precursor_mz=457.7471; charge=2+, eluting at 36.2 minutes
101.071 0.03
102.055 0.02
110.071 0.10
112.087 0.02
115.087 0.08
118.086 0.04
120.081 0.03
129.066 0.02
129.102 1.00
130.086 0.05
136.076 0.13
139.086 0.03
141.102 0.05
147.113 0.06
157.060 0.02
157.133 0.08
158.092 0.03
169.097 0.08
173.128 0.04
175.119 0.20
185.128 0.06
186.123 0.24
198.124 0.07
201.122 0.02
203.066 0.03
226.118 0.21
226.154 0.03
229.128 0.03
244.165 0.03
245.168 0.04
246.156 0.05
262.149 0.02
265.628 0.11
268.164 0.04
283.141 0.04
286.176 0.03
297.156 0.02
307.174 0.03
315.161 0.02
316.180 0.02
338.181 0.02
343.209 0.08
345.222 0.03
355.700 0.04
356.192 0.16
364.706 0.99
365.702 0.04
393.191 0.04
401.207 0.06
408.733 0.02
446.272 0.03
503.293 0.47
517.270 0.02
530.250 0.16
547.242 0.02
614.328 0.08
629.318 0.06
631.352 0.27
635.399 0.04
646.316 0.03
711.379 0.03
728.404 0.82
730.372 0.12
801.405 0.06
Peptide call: LATVHMSR
Reliability: 0.99
Formula: C38H67N13O11S
Intensity explained: 17%
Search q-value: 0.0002
Source protein: Putative lipid scramblase CLPTM1 (Clptm1, Q8VBZ3)
Protein's organism: Mus musculus
Residues whose order the peaks leave open: none
Peak labels:
m/z 110.071: H immonium
m/z 112.087: R-NH3 immonium
m/z 157.133: a2
m/z 158.092: y1-NH3
m/z 175.119: y1
m/z 185.128: b2
m/z 262.149: y2
m/z 265.628: y4^2
m/z 268.164: b3-H2O
m/z 286.176: b3
m/z 315.161: y5^2
m/z 393.191: y3
m/z 401.207: y7^2
m/z 530.250: y4
m/z 629.318: y5
m/z 730.372: y6
m/z 801.405: y7

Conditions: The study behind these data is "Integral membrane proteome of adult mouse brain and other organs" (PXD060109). Origin (species): Mus musculus. The sample: genotype: wild type; material: intestine; extract: integral membrane fraction (carbonate-extracted); time: adult. The digestion used trypsin.